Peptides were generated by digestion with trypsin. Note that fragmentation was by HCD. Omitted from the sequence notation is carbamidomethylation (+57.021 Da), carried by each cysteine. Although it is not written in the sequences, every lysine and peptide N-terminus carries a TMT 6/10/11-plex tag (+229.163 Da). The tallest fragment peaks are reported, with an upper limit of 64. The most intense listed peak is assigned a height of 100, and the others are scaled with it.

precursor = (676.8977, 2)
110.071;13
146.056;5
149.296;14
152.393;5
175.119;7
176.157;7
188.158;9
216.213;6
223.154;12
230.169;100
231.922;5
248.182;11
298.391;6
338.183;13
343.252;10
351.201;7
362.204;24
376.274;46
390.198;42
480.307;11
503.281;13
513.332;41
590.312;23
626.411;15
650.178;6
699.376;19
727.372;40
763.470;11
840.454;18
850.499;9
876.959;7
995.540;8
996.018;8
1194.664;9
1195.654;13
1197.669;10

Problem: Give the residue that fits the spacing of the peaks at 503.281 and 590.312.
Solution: A residue mass of 87.032, that of serine (S), matches the observed gap of 87.031.

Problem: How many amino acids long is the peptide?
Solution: 7 residues in total.

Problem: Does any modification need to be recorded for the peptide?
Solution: No modifications to list.

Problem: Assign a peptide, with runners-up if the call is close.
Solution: CISHLHK [high]

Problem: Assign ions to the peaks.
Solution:
ion	m/z
H immonium	110.071
intact tag	230.169
a1	362.204
y1	376.274
b1	390.198
b2	503.281
y2	513.332
b3	590.312
y3	626.411
a4	699.376
b4	727.372
y4	763.470
b5	840.454
y5	850.499

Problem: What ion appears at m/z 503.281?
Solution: What appears at m/z 503.281 is b2, namely the first 2 residues (CI), charge 1+.

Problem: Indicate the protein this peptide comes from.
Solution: Scaffold attachment factor B1 (Safb, D3YXK2, Mus musculus), residues 485 to 491.

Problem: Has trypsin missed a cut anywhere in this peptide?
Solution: No missed sites.